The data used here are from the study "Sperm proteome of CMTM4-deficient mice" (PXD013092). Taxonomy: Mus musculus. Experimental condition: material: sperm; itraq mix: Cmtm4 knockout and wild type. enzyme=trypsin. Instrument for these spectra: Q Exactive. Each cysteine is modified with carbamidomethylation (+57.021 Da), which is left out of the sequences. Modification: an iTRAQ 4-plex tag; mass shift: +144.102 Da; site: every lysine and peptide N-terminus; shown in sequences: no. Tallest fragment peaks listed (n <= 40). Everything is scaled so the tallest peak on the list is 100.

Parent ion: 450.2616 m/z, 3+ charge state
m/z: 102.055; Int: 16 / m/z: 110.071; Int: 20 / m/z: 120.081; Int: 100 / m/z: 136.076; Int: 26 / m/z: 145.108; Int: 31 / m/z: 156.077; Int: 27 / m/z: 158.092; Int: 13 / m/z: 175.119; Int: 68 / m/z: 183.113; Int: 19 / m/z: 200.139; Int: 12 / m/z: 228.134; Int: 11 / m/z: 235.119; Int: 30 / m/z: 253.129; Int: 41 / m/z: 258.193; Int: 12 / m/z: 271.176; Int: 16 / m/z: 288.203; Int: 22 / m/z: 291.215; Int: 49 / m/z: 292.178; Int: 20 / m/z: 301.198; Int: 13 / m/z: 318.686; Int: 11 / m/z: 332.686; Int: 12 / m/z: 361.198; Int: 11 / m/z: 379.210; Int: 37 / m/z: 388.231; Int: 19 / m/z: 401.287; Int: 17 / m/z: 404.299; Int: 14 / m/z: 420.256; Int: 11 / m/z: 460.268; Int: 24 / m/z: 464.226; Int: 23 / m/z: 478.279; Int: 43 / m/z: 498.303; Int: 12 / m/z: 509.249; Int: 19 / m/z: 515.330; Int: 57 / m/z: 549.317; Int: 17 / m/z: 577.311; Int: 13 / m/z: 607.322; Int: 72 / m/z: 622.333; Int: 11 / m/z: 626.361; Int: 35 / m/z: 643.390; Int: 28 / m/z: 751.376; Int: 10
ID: FSVEVQNLLR (99%)
PTMs: only the fixed ones; Explained intensity: 62%; Backbone bonds with an ion: 9 of 9; Protein: Adhesion G protein-coupled receptor E5 (Adgre5, Q9Z0M6); Protein positions: 282-291; Protein's organism: Mus musculus; Precursor neutral mass: 1347.763 Da; Order not shown by the fragments: none
Explained peaks:
m/z: 102.055; Int: 16 Imm-E / m/z: 110.071; Int: 20 unassigned / m/z: 120.081; Int: 100 Imm-F / m/z: 136.076; Int: 26 unassigned / m/z: 145.108; Int: 31 tag ion / m/z: 156.077; Int: 27 unassigned / m/z: 158.092; Int: 13 y1-NH3 / m/z: 175.119; Int: 68 y1 / m/z: 183.113; Int: 19 unassigned / m/z: 200.139; Int: 12 int. VQ-CO / m/z: 228.134; Int: 11 int. VQ / m/z: 235.119; Int: 30 unassigned / m/z: 253.129; Int: 41 unassigned / m/z: 258.193; Int: 12 unassigned / m/z: 271.176; Int: 16 y2-NH3 / m/z: 288.203; Int: 22 y2 / m/z: 291.215; Int: 49 unassigned / m/z: 292.178; Int: 20 b1 / m/z: 301.198; Int: 13 unassigned / m/z: 318.686; Int: 11 unassigned / m/z: 332.686; Int: 12 unassigned / m/z: 361.198; Int: 11 b2-H2O / m/z: 379.210; Int: 37 b2 / m/z: 388.231; Int: 19 unassigned / m/z: 401.287; Int: 17 y3 / m/z: 404.299; Int: 14 unassigned / m/z: 420.256; Int: 11 unassigned / m/z: 460.268; Int: 24 b3-H2O / m/z: 464.226; Int: 23 unassigned / m/z: 478.279; Int: 43 b3 / m/z: 498.303; Int: 12 y4-NH3 / m/z: 509.249; Int: 19 unassigned / m/z: 515.330; Int: 57 y4 / m/z: 549.317; Int: 17 unassigned / m/z: 577.311; Int: 13 unassigned / m/z: 607.322; Int: 72 b4 / m/z: 622.333; Int: 11 unassigned / m/z: 626.361; Int: 35 y5-NH3 / m/z: 643.390; Int: 28 y5 / m/z: 751.376; Int: 10 unassigned